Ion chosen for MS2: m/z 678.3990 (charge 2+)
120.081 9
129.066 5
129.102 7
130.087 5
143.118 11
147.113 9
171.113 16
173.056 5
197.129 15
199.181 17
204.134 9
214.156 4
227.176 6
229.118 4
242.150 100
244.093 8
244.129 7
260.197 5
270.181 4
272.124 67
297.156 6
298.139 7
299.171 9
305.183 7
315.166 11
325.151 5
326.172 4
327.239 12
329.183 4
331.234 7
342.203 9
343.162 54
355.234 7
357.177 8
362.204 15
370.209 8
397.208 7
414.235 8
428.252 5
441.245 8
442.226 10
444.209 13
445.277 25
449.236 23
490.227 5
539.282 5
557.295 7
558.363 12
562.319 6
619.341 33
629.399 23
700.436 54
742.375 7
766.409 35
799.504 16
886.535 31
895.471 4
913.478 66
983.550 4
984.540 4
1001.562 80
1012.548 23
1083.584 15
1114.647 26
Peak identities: 129.066 b2, 129.102 y1-H2O, 130.087 y1-NH3, 143.118 int. VA-CO, 147.113 y1, 171.113 int. VA, 199.181 int. LI-CO, 214.156 a3, 227.176 int. LI, 229.118 int. ID, 242.150 b3, 260.197 y2, 299.171 int. AIN, 327.239 a4, 329.183 int. SVAA, 331.234 y3, 342.203 int. LID, 355.234 b4, 370.209 int. AAIN, 428.252 y4-NH3, 445.277 y4, 539.282 b6-H2O, 557.295 b6, 558.363 y5, 629.399 y6, 700.436 y7, 799.504 y8, 886.535 y9, 983.550 y10-H2O, 984.540 y10-NH3, 1001.562 y10, 1114.647 y11
Call: GALIDSVAAINALK
Probability correct: 0.99
Modified residues: none
Precursor error: +1.1 ppm
Cleavages seen: 12 of 13
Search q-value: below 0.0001
Protein match: 2-hydroxyacid dehydrogenase (GPY51_06410, A0A6L9JI17)
Residues: 237-250
Measured neutral mass: 1354.783 Da
Looks chimeric with: GDVAVFFGLSGTGK [z=2] - 173.056 b2, 204.134 y2, 272.124 b3, 305.183 y3, 343.162 b4, 362.204 y4, 442.226 b5, 449.236 y5, 562.319 y6, 619.341 y7, 766.409 y8, 913.478 y9, 1012.548 y10, 1083.584 y11

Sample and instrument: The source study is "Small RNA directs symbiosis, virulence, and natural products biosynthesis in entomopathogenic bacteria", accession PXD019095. Sample species: Photorhabdus laumondii. Proteins were subjected to digestion with trypsin. Measured on Q Exactive.